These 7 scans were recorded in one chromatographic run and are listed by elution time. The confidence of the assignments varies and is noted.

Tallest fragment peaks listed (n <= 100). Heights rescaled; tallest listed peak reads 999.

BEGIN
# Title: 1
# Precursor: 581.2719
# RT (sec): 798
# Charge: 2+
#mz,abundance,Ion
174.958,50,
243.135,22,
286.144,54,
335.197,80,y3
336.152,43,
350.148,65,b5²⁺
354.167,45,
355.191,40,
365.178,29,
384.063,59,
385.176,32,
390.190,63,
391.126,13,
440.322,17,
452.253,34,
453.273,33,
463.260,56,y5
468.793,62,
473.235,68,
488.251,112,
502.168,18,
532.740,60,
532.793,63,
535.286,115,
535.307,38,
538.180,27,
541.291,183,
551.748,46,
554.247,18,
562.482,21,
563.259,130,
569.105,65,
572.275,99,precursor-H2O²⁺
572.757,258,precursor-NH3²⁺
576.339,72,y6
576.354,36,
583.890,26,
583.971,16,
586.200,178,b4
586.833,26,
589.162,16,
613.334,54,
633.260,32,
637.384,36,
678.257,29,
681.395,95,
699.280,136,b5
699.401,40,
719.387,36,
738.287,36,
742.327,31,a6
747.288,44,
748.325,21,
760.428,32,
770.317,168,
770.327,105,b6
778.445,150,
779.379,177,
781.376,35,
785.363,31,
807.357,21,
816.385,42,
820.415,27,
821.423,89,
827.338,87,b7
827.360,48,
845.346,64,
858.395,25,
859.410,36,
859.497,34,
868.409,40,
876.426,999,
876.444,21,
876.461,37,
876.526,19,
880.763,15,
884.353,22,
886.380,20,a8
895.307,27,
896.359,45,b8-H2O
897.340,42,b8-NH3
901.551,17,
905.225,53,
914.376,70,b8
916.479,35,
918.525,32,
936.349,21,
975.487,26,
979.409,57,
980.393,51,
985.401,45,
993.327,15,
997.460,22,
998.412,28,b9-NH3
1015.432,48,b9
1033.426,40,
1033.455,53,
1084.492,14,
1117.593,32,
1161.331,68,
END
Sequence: RAY[Phospho]DIAGSTK, probability 99%
Molecular formula: C46H77N14O19P
Explained intensity: 23%
Neutral mass: 1160.529 Da
Residues the ladder does not order: R1-D4

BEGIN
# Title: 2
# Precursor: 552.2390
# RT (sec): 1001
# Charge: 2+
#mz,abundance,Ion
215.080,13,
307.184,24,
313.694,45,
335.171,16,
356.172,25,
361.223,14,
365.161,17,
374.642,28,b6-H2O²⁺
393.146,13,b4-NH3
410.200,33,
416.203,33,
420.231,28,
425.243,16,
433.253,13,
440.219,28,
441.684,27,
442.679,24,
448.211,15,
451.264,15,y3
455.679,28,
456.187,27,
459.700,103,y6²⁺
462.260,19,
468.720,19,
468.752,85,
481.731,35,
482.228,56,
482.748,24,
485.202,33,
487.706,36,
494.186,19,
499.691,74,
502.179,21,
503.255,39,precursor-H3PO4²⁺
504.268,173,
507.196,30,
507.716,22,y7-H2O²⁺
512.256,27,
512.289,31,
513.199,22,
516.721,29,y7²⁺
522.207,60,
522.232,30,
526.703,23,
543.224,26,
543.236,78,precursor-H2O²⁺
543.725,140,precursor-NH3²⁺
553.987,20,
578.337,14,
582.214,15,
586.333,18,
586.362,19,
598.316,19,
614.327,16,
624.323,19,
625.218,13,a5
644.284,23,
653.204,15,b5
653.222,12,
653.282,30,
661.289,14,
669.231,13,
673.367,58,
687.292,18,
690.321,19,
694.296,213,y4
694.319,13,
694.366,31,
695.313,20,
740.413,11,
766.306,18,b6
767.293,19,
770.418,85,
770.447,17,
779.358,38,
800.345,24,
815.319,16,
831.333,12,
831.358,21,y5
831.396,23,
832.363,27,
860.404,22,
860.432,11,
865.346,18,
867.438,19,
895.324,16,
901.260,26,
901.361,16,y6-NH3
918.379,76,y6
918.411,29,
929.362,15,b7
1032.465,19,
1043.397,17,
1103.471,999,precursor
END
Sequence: ANSHY[Phospho]LYR, probability 98%
Molecular formula: C46H67N14O16P
Explained intensity: 47%
Neutral mass: 1102.463 Da
Residues the ladder does not order: none

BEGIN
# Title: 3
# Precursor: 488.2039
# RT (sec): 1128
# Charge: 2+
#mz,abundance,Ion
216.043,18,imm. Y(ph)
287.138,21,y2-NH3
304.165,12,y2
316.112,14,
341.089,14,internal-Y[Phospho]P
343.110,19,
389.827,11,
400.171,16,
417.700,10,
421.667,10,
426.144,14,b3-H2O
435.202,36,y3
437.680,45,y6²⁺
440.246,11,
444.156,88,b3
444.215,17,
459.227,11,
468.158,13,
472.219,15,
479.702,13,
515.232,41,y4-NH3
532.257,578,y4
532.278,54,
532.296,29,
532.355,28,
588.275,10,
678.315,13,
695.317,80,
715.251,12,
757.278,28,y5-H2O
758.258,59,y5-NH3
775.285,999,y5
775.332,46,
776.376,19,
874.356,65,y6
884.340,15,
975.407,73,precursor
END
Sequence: TVY[Phospho]PMER, probability 99%
Molecular formula: C39H63N10O15PS
Explained intensity: 82%
Neutral mass: 974.393 Da
Residues the ladder does not order: E6-R7

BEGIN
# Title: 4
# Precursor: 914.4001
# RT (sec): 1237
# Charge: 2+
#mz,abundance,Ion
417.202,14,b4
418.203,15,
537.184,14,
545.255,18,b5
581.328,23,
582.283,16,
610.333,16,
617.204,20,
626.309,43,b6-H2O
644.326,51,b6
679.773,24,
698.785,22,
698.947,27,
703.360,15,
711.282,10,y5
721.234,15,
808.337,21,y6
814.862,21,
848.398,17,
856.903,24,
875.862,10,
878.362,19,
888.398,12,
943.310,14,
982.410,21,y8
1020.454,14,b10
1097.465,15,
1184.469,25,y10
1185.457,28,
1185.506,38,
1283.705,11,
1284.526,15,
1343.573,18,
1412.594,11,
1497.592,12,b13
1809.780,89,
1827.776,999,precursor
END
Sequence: SITDQVSDSSPY[Phospho]HSPK, probability 80% or SITDQVSDSSPYHS[Phospho]PK, probability 5%
Too few site-determining ions to place the modification firmly.
Neutral mass: 1826.786 Da

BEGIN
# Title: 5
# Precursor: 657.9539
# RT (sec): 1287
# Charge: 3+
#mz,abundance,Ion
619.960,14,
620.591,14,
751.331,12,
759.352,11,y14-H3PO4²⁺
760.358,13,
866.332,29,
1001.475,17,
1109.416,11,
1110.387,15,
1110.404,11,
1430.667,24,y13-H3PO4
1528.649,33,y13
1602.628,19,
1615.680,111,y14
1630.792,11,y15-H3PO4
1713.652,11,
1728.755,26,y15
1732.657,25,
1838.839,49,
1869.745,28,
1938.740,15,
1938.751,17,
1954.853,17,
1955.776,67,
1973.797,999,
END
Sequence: ENLSDERASGQS[Phospho]C[Carbamidomethyl]TLPK, probability 25% or ENLSDERAS[Phospho]GQSC[Carbamidomethyl]TLPK, probability 20% or ENLSDERASGQSC[Carbamidomethyl]T[Phospho]LPK, probability 15% or something else, probability 40%
Too few site-determining ions to place the modification firmly.
Neutral mass: 1970.840 Da

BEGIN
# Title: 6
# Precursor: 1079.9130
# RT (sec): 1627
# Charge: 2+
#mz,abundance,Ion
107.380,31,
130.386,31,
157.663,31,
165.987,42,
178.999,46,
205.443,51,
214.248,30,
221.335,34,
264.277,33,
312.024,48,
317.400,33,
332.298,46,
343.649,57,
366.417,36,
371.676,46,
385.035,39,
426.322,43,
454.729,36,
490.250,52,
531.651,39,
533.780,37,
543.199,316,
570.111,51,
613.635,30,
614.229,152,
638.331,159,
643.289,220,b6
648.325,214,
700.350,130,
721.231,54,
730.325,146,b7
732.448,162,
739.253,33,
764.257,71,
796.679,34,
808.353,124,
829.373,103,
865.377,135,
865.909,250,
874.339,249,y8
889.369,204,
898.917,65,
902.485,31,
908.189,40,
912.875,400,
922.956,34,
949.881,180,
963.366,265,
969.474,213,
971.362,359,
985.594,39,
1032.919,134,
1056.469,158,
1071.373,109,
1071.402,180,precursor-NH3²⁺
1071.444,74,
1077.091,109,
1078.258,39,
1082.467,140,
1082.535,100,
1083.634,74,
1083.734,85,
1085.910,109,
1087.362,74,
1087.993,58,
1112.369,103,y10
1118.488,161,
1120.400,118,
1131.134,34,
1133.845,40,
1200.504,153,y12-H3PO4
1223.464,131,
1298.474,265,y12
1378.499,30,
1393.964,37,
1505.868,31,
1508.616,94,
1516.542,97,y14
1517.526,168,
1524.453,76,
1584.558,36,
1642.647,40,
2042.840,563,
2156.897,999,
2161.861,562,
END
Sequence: SMNPNVSMVSS[Phospho]ASSS[Phospho]PSSSR, probability 25% or SMNPNVSMVSS[Phospho]ASSSPSSS[Phospho]R, probability 20% or SMNPNVSMVSS[Phospho]ASSSPSS[Phospho]SR, probability 15% or SMNPNVSMVSS[Phospho]ASSSPS[Phospho]SSR, probability 10% or something else, probability 30%
Too few site-determining ions to place the modification firmly.
Neutral mass: 2157.811 Da

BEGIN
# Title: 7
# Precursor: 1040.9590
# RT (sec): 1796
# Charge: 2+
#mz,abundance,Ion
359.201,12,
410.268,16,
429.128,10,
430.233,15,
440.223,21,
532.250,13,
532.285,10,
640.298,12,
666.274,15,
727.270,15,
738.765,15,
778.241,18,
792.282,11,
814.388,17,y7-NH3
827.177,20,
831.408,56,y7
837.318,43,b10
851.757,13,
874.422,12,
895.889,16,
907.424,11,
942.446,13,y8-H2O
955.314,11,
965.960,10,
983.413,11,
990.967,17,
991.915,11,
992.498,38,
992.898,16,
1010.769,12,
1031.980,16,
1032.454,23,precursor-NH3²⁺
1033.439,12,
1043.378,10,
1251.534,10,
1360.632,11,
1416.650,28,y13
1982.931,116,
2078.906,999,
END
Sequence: VAS[Phospho]GGGGVGDGVQEPTTGNWR, probability 60% or something else, probability 40%
Neutral mass: 2079.903 Da

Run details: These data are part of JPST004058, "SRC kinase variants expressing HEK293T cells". Taxonomy: Homo sapiens. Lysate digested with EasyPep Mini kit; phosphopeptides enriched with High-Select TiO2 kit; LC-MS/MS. Sample details: strain: HEK293T; material: cell lysate; extract: TiO2 phosphopeptide enrichment. The proteins had been digested by trypsin.